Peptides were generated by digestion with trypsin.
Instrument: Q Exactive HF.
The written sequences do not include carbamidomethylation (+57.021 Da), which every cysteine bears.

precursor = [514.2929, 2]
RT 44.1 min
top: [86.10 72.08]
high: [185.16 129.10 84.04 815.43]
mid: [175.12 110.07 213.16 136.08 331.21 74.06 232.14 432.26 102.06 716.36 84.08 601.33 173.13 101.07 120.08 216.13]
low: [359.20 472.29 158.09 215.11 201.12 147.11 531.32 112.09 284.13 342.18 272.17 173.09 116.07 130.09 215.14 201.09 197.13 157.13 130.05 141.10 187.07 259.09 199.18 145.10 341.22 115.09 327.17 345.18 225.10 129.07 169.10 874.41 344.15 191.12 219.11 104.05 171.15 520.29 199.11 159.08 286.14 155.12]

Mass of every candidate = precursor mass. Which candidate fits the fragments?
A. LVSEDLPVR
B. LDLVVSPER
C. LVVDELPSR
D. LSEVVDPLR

Answer C: LVVDELPSR.

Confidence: almost certain
Assigned peaks: 72.08 [immonium V], 84.04 [immonium E-H2O], 86.10 [immonium L/I], 102.06 [immonium E], 112.09 [immonium R-NH3], 158.09 [y1-NH3], 175.12 [y1], 185.16 [a2], 213.16 [b2], 342.18 [y3-NH3], 344.15 [int VDE], 359.20 [y3], 472.29 [y4], 601.33 [y5], 716.36 [y6], 815.43 [y7]